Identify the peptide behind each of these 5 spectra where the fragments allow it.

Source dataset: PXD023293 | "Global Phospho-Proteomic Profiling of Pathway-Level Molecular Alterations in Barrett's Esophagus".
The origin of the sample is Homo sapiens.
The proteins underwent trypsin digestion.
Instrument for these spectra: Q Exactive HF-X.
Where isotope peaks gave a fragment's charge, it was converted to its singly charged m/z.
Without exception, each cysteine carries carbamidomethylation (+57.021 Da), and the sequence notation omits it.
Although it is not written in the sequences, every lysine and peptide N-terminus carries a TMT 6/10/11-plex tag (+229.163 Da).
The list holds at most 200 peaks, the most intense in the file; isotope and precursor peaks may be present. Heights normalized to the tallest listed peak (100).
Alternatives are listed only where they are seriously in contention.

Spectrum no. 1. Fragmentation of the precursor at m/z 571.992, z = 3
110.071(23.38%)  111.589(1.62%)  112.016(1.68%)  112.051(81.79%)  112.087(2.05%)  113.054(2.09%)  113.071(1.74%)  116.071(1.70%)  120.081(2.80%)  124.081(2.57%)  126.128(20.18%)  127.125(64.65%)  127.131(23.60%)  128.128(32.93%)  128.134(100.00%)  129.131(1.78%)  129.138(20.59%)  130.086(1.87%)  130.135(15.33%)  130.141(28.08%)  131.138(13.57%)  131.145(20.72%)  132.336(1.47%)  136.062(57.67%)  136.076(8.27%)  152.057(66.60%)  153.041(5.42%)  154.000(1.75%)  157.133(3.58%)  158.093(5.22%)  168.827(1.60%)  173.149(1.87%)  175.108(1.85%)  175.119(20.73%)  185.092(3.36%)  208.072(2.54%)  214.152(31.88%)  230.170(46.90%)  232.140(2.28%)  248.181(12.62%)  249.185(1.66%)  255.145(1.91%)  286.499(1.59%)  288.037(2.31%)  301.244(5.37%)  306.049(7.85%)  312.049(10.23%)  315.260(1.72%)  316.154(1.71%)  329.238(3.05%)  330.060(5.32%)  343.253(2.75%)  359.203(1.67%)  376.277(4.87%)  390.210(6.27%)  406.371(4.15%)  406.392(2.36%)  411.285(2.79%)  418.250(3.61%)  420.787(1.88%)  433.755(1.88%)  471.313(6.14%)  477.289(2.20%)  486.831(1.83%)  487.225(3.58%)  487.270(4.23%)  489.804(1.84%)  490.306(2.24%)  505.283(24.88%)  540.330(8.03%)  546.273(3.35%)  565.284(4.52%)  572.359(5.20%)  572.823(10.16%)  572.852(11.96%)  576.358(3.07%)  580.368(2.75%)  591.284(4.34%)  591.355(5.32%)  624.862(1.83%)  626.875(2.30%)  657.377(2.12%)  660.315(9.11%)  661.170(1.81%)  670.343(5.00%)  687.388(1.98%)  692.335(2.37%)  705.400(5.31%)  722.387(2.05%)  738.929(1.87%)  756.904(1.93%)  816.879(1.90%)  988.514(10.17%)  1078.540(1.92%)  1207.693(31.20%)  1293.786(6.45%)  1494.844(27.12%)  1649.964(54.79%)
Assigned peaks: none
Sequences that fit: no confident match

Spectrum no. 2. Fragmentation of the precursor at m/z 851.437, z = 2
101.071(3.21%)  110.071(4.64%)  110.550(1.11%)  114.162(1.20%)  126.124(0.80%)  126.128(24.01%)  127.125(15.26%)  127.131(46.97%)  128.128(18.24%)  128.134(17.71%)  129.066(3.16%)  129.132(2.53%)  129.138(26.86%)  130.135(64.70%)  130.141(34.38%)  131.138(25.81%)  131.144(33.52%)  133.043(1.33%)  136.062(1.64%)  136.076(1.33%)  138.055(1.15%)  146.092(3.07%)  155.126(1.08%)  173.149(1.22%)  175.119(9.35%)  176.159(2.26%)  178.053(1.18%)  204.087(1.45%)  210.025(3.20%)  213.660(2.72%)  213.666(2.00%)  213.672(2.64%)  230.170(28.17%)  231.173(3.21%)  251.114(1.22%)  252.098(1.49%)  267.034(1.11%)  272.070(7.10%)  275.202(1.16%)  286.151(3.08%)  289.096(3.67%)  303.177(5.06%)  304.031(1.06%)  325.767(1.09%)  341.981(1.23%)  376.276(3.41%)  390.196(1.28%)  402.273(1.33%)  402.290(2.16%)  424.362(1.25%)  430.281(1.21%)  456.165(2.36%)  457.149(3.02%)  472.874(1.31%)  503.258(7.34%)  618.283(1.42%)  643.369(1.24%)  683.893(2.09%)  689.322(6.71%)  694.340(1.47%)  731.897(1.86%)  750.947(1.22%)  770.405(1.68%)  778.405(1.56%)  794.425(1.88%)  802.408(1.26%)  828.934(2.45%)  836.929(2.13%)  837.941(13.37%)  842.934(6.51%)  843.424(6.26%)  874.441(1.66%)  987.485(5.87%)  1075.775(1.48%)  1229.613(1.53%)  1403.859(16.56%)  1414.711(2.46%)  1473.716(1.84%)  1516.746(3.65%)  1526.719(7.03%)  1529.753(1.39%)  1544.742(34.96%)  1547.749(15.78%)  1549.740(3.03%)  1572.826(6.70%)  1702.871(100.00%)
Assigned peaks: none
Sequences that fit: none found

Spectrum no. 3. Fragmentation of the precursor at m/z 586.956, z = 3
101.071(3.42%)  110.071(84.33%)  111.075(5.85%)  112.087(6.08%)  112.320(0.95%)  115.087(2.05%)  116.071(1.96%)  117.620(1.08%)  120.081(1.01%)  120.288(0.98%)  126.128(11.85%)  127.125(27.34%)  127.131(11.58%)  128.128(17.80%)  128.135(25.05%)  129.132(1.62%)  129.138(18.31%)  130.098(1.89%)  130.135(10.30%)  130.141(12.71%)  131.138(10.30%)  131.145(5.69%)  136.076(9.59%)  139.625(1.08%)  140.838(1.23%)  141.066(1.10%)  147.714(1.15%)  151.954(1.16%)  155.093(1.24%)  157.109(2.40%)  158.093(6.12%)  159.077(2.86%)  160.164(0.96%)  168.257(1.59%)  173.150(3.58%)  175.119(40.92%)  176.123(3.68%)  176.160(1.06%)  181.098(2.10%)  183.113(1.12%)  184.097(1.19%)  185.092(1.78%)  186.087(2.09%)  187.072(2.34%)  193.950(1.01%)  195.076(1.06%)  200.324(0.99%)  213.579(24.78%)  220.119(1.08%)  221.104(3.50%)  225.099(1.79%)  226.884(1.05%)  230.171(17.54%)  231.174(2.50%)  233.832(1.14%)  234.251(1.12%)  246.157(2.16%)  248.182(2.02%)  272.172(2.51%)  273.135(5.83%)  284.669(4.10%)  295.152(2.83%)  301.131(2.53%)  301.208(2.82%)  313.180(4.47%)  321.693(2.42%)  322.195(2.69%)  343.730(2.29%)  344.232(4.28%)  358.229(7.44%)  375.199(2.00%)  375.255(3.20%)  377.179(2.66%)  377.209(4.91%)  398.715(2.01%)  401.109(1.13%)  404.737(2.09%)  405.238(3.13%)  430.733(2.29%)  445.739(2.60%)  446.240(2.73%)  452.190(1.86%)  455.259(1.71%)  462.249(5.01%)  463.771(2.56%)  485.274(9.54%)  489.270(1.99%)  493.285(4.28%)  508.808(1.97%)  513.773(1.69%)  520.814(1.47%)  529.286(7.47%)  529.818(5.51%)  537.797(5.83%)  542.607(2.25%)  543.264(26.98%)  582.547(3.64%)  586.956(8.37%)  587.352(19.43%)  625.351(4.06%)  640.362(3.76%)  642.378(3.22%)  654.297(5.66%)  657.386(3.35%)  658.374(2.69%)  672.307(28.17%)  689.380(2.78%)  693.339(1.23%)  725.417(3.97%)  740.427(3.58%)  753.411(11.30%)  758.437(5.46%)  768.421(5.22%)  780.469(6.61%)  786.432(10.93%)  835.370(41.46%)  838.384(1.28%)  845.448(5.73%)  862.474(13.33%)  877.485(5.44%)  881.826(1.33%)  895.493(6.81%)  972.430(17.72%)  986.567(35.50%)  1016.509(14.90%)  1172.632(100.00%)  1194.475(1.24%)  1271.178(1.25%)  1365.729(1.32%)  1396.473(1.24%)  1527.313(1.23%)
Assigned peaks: none
Sequences that fit: no peptide assigned

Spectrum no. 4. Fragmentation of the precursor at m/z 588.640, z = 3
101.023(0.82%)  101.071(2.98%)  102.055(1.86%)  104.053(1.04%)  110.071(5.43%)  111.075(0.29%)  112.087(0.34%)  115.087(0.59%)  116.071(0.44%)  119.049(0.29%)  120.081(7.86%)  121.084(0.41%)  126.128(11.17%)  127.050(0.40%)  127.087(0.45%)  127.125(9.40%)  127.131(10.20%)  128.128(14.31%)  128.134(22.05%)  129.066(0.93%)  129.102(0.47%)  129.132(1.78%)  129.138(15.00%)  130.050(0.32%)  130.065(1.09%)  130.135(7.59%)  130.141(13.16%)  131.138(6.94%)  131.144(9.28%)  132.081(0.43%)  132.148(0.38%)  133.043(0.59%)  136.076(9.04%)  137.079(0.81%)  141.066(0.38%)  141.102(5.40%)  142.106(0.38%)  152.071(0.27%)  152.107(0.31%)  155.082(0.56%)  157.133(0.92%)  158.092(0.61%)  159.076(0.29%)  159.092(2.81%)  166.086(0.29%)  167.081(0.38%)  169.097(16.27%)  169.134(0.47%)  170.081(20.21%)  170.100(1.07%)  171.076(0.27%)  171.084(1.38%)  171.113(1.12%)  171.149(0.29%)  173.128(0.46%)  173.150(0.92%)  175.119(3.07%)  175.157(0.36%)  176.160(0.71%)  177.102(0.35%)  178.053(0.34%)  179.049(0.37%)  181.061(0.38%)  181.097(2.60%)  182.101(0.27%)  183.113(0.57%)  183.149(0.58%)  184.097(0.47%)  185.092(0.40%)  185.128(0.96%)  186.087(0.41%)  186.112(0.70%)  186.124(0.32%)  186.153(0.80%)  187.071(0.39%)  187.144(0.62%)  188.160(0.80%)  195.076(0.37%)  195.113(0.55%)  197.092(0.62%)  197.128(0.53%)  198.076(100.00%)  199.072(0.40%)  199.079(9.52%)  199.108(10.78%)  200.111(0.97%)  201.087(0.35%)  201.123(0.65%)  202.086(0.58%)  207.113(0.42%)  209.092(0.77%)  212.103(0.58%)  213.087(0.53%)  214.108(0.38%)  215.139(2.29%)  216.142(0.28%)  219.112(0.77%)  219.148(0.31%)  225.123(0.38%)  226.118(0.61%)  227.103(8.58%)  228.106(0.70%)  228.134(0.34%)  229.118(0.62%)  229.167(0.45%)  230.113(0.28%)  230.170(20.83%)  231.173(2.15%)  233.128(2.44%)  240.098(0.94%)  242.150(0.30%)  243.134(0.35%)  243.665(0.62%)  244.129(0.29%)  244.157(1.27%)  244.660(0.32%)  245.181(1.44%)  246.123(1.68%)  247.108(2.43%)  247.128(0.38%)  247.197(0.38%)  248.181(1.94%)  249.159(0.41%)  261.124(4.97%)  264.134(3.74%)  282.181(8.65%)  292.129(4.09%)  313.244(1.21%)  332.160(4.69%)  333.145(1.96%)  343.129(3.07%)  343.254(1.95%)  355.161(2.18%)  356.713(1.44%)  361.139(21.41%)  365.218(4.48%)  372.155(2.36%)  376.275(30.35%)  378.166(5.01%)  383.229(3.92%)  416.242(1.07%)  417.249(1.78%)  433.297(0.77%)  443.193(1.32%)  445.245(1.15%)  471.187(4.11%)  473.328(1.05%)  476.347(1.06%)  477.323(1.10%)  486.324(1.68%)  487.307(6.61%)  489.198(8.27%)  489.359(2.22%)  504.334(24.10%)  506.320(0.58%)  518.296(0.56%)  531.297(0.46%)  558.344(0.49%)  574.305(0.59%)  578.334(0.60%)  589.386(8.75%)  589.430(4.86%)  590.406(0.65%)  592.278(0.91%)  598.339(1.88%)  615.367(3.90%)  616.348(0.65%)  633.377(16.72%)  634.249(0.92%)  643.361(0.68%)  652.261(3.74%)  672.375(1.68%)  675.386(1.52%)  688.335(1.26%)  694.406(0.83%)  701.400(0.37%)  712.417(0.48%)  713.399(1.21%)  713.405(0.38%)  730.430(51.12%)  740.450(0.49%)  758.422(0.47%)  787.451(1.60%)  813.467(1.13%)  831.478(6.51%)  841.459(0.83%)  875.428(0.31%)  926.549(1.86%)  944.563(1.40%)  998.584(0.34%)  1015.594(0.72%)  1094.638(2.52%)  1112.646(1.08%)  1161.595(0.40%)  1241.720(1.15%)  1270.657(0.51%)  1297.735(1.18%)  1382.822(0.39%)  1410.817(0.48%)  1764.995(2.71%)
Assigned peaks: none
Sequences that fit: no reliable match

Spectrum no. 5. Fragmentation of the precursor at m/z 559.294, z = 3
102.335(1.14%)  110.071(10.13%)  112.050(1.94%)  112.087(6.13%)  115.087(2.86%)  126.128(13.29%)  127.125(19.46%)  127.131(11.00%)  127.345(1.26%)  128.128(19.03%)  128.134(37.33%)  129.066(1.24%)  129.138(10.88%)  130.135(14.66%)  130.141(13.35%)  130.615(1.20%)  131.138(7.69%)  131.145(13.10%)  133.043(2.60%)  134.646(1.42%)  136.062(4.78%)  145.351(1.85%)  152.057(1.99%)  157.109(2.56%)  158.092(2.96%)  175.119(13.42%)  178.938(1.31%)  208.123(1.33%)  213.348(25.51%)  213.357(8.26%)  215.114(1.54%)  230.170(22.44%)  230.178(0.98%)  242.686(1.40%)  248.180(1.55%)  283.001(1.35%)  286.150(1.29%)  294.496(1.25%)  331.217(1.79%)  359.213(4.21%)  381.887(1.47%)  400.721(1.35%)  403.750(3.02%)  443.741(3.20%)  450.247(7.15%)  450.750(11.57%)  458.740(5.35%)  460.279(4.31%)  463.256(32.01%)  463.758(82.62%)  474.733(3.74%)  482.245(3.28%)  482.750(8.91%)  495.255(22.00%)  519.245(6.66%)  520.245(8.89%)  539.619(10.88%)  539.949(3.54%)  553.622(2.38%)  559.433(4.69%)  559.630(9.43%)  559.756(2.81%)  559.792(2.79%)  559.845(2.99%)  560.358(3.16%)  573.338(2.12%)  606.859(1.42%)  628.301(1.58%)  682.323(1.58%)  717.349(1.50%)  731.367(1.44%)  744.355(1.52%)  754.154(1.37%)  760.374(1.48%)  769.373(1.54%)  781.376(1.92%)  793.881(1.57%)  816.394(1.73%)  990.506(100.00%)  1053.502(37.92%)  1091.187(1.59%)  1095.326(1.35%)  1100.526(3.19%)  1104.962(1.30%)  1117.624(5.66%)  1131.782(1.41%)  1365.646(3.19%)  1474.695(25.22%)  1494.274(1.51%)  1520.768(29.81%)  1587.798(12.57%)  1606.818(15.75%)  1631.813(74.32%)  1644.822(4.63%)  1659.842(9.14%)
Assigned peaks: none
Sequences that fit: none found